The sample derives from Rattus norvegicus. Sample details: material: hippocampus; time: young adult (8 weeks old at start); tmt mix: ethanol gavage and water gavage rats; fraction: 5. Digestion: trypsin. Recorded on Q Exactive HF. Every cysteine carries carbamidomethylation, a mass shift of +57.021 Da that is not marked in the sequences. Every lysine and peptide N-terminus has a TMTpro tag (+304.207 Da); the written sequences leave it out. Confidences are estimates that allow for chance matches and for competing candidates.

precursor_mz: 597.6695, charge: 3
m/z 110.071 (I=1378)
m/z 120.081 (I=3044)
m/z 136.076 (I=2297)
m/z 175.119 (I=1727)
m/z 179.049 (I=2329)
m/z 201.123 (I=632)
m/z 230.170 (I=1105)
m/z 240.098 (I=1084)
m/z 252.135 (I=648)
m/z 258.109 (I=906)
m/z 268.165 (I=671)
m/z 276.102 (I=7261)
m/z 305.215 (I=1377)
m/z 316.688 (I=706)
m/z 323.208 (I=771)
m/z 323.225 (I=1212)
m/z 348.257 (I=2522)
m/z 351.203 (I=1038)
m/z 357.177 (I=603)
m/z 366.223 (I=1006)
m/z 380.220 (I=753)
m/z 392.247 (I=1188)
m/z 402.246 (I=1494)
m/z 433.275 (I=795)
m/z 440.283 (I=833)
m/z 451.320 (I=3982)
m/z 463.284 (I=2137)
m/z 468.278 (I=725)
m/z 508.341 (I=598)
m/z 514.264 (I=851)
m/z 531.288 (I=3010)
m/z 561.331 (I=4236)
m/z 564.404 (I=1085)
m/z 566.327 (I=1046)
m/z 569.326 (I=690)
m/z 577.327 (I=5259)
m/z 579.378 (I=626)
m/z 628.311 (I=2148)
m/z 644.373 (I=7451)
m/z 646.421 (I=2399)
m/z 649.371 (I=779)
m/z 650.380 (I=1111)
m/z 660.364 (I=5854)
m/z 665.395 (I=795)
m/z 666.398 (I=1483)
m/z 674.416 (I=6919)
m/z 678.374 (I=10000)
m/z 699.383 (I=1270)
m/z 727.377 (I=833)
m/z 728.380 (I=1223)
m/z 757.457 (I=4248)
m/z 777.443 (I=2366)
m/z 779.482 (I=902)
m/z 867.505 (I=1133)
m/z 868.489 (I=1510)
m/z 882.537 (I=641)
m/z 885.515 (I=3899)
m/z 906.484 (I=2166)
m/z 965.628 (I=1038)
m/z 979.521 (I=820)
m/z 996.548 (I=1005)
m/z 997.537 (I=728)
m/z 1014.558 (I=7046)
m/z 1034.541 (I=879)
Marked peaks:
175.119  y1 +R
402.246  y3 +NL
531.288  y4 +E
644.373  y5 +L
757.457  y6 +I
885.515  y7 +Q
1014.558  y8 +E
392.247  b1 +S
463.284  b2 +A
577.327  b3 +N
678.374  b4 +T
777.443  b5 +V
906.484  b6 +E
1034.541  b7 +Q
514.264  y4-NH3
867.505  y7-H2O
868.489  y7-NH3
996.548  y8-H2O
997.537  y8-NH3
660.364  b4-H2O
650.380  a4
201.123  TV internal
240.098  EQ-H2O internal
258.109  EQ internal
357.177  VEQ internal
305.215  intact tag
Proposed peptide: SANTVEQILENLR
Confidence: 0.99
Modifications: only the fixed ones; Error: +0.4 ppm; Share of listed intensity explained: 53%; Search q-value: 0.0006; Neutral mass: 1789.987 Da; Termini: one end was not made by the enzyme; Order not fixed by the main ion series: N11-L12